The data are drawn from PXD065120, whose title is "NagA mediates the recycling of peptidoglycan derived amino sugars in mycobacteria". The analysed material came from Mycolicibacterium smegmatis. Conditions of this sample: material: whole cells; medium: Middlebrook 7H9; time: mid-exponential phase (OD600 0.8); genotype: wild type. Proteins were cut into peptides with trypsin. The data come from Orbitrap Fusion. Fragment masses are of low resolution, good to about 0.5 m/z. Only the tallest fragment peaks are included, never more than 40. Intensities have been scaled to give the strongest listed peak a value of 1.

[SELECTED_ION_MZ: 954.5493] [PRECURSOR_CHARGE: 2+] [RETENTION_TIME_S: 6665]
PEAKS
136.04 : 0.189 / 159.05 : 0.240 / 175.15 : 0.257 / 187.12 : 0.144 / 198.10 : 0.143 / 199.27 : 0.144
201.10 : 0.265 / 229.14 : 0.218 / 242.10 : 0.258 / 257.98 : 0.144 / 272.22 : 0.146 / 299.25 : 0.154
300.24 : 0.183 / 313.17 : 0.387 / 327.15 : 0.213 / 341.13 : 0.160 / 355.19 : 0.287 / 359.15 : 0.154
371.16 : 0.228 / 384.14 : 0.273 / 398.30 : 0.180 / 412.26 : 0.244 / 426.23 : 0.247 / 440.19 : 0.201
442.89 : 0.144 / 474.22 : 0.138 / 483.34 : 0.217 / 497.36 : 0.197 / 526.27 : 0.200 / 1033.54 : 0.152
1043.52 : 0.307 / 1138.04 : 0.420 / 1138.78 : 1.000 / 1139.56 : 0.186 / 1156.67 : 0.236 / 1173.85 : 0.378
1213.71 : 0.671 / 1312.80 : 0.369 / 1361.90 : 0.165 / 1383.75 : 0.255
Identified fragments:
mz,ion
175.15,y1
327.15,y3-18 or a4
355.19,b4
398.30,a5
426.23,b5
474.22,y4
497.36,a6
1043.52,y10
1156.67,y11
1213.71,y12
1312.80,y13
1383.75,y14
Interpretation: LGIAAVAVGIAQAALDEAVR (0.90)
PTMs: none
Monoisotopic mass: 1907.0840 Da
Precursor mass error: +0.0 ppm
Share of listed intensity explained: 33%
Bonds covered: 9 of 19
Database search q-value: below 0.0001
Protein match: Acyl-CoA dehydrogenase (MSMEG_0108, A0QNN6)
Taxon: Mycolicibacterium smegmatis
Neutral mass: 1907.084 Da